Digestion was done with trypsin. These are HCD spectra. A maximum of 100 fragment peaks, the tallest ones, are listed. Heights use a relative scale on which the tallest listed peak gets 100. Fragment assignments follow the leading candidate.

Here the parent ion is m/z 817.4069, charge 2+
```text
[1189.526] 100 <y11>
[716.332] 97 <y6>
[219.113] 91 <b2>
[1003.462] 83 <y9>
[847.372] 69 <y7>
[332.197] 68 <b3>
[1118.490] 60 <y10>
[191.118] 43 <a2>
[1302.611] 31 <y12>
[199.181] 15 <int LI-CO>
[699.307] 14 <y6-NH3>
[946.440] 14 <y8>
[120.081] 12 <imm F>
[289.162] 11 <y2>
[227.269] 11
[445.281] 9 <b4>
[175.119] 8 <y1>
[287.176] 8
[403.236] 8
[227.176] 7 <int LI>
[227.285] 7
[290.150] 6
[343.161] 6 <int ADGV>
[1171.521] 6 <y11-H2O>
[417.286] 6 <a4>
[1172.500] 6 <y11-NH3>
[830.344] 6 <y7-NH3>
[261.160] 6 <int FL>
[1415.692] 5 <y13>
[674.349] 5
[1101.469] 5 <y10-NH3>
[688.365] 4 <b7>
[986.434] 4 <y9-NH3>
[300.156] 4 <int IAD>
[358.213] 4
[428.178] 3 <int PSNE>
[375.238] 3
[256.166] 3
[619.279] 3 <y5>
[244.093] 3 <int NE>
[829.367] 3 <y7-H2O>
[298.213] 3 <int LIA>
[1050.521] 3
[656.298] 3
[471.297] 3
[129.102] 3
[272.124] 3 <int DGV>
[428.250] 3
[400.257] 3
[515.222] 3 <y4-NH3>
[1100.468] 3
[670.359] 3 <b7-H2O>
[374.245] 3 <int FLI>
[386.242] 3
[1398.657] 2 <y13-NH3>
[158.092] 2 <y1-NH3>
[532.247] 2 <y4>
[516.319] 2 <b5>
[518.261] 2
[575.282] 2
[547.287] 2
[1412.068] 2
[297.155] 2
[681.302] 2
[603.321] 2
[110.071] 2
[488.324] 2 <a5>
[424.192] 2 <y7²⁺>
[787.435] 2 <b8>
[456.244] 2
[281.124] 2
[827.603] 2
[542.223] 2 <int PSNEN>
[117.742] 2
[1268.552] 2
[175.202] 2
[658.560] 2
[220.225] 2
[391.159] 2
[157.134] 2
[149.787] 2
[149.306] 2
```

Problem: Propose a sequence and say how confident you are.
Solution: AFLIADGVMPSNENR [99%]

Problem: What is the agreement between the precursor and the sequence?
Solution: By calculation the m/z is 817.4038, which means an error of +3.8 ppm.

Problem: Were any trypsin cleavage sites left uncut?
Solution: There are none.